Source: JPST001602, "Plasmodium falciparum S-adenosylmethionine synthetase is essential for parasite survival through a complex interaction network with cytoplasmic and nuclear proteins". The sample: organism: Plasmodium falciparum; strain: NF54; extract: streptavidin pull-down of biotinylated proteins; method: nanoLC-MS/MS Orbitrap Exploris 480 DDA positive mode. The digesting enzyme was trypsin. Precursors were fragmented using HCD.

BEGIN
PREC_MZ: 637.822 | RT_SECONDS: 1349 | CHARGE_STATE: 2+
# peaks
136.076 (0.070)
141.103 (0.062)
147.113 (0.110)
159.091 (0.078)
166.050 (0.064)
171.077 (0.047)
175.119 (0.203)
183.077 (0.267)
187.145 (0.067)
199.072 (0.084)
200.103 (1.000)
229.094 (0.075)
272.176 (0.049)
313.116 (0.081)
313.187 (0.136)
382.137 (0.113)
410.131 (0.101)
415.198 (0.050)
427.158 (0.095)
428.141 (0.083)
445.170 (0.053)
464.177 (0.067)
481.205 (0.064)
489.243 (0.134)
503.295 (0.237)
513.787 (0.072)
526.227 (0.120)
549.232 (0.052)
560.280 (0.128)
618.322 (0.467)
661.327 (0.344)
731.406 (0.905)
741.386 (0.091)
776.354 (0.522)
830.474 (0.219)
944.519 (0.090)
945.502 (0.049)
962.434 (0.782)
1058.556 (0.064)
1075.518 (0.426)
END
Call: ESNNVIDNTIR [99%]
Modified residues: none; Formula: C51H87N17O21; Bond coverage: 7 of 10; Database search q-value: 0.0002; Residues the ladder does not order: E1-S2, N8-I10
Assignments:
731.406  y6
618.322  y5
503.295  y4
830.474  y7
175.119  y1
526.227  b5-H2O
427.158  b4-H2O
944.519  y8
199.072  b2-H2O
428.141  b4-NH3
313.116  b3-H2O
1058.556  y9
445.170  b4